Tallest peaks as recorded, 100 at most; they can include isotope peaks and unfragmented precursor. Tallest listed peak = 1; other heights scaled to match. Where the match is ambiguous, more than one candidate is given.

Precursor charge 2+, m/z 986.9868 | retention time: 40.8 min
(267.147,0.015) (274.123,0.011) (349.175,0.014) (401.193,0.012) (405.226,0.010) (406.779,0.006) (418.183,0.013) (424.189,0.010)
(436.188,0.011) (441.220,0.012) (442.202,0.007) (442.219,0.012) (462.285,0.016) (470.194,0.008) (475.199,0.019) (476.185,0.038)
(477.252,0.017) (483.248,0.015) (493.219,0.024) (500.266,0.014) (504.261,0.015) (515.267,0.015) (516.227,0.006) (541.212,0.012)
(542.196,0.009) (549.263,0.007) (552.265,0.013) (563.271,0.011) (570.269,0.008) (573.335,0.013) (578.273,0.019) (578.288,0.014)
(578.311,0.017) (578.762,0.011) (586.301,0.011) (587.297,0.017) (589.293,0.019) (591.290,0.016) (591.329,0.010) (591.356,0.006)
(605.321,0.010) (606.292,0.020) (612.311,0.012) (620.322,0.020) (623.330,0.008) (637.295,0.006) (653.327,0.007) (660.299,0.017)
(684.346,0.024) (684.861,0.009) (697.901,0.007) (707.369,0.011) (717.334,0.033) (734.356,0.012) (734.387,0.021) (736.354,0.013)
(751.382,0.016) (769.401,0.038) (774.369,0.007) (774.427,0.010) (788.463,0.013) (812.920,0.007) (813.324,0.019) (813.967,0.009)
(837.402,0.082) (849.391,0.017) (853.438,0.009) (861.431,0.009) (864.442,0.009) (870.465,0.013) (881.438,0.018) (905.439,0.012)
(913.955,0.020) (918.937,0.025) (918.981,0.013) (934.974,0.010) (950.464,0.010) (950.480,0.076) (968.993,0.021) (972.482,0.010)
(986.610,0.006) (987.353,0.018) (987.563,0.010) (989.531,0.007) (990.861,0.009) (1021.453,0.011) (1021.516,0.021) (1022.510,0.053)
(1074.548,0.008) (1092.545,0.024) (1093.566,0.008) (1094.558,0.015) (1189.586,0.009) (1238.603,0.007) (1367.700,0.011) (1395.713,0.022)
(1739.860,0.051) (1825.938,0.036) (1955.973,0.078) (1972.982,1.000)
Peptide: FSNSGLQFAALSC(+57.02)EASRK
Confidence: 0.90
PTMs: carbamidomethylation on C13 | Theoretical neutral mass: 1971.9473 Da | Explained intensity: 59% | Bonds covered: 10 of 17 | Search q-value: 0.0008 | Measured neutral mass: 1971.959 Da | Residues whose order the peaks leave open: S2-N3, G5-L6, S12-R17
Fragment ions: 418.183: b(4)-H2O; 436.188: b(4); 475.199: b(5)-H2O; 476.185: b(5)-NH3; 606.292: b(6); 620.322: y(11)²⁺; 684.346: y(12)²⁺; 717.334: b(7)-NH3; 734.356: b(7); 769.401: y(14)²⁺; 812.920: y(15)²⁺; 837.402: y(7); 861.431: y(16)-NH3²⁺; 881.438: b(8); 905.439: b(17)-NH3²⁺; 913.955: b(17)²⁺; 950.480: y(8); 1021.516: y(9); 1074.548: y(10)-H2O; 1092.545: y(10); 1367.700: y(12); 1825.938: y(17); 1972.982: precursor

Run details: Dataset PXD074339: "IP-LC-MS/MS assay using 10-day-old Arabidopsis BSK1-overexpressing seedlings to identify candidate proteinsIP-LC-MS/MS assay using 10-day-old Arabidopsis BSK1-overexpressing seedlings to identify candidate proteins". The sample was obtained from Arabidopsis thaliana. Sample conditions: material: seedlings; time: 10 days; extract: anti-GFP immunoprecipitation. Peptides were produced with trypsin as the protease. Instrument: timsTOF Pro (fragmentation by CID).